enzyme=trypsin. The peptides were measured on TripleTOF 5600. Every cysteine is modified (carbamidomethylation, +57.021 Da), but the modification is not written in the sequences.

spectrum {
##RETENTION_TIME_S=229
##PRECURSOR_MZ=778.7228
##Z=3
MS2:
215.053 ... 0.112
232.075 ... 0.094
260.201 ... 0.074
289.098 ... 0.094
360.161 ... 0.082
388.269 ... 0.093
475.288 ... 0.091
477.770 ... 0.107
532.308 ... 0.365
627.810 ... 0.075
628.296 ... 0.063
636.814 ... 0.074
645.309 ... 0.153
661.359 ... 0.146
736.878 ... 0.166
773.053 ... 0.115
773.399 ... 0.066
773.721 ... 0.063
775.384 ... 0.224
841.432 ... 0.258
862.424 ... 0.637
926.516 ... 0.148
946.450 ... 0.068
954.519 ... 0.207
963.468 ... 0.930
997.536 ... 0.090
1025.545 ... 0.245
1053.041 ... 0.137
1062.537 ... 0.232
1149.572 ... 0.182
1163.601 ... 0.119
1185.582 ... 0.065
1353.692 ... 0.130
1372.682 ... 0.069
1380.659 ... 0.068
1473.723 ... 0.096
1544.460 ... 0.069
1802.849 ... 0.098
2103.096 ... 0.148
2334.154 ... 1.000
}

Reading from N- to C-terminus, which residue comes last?
Lysine, i.e. K.

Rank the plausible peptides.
{"ACGVTRPVIACSVTSNEGSQLK": "99%"}

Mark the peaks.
{"260.201": "y_2 +LK", "475.288": "y_4 +SQ", "532.308": "y_5 +G", "661.359": "y_6 +E", "775.384": "y_7 +N", "862.424": "y_8 +S", "963.468": "y_9 +T", "1062.537": "y_10 +V", "1149.572": "y_11 +S", "1380.659": "y_13 +AC", "2103.096": "y_20", "232.075": "b_2 +AC", "289.098": "b_3 +G", "645.309": "b_6 +VTR", "841.432": "b_8 +PV", "954.519": "b_9 +I", "477.770": "b_9++", "1025.545": "b_10 +A", "1185.582": "b_11 +C", "636.814": "b_12++ +S", "736.878": "b_14++ +VT", "1802.849": "b_17 +SNE", "946.450": "y_9-NH3", "628.296": "b_6-NH3", "627.810": "b_12-H2O++", "1353.692": "b_13-H2O", "773.053": "parent-NH3+++", "2334.154": "parent"}

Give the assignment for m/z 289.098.
For m/z 289.098, the assignment is b_3: the first 3 residues (ACG), charge 1+.

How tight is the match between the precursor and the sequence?
Compared with the calculated m/z (778.7229), the error amounts to -0.1 ppm.